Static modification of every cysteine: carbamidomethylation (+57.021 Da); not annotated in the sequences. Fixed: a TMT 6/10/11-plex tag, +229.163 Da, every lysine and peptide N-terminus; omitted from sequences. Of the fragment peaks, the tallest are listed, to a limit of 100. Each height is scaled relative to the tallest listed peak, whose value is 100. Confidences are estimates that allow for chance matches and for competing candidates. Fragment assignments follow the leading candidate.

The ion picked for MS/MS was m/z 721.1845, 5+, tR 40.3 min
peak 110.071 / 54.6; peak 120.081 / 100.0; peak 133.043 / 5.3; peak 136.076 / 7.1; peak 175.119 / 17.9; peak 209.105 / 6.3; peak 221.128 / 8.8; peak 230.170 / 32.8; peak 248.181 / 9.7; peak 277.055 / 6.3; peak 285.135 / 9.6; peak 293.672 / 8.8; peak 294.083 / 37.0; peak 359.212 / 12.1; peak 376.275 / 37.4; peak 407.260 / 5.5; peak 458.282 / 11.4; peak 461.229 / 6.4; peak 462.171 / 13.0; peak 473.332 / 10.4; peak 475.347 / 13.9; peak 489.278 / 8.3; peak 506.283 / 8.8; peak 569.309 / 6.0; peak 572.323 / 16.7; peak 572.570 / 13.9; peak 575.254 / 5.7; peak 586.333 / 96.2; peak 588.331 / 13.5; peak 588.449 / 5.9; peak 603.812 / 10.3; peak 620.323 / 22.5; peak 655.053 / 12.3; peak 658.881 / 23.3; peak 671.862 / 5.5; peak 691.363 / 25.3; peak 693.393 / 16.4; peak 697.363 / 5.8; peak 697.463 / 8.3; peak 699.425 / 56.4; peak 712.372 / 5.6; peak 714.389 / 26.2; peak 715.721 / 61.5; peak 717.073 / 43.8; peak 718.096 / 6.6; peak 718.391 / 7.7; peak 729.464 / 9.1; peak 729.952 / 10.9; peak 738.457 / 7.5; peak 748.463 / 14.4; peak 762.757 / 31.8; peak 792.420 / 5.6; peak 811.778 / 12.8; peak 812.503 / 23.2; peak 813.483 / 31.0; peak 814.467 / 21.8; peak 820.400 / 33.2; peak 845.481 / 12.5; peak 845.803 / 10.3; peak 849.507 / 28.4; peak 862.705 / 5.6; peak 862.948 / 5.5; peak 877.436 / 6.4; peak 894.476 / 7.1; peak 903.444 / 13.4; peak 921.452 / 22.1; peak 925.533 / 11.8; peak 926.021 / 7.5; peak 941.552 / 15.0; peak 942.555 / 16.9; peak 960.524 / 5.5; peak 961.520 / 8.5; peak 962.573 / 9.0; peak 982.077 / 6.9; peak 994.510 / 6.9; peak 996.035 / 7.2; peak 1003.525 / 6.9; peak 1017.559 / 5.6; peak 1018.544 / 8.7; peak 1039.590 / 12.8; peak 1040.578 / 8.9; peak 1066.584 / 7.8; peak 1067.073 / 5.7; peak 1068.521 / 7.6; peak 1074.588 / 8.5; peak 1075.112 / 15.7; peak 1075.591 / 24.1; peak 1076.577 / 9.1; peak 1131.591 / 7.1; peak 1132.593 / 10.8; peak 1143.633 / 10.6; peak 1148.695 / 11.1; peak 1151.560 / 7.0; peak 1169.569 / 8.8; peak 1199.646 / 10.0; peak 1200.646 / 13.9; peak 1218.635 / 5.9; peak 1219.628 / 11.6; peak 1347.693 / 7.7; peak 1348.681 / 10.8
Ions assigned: 376.275 [y1 +K], 738.457 [y8^2+], 925.533 [y11^2+ +CTL], 982.077 [y12^2+ +I], 655.053 [y12^3+], 1039.590 [y13^2+ +D], 693.393 [y13^3+], 1075.112 [y14^2+ +A], 717.073 [y14^3+], 1143.633 [y15^2+ +H], 762.757 [y15^3+], 811.778 [y16^3+ +F], 894.476 [y18^3+ +FT], 359.212 [b1 +E], 506.283 [b2 +F], 620.323 [b3 +N], 691.363 [b4 +A], 820.400 [b5 +E], 921.452 [b6 +T], 1068.521 [b7 +F], 1169.569 [b8 +T], 1066.584 [y14-NH3^2+], 903.444 [b6-H2O], 1151.560 [b8-H2O], 110.071 [imm H], 120.081 [imm F], 133.043 [imm C(cam)], 230.170 [whole tag]
Call: EFNAETFTFHADICTLSEKERQIK (firm)
Elemental formula: C152[13C]12H256N37[15N]3O48S; Intensity explained: 37%; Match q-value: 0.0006; Order taken from the database: C14-L16, S17-I23

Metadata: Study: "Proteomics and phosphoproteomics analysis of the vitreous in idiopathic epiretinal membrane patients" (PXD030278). Sample from Homo sapiens. Sample conditions: material: vitreous humor. Proteins were cut into peptides with trypsin. Which instrument and fragmentation? Orbitrap Exploris 480 and HCD.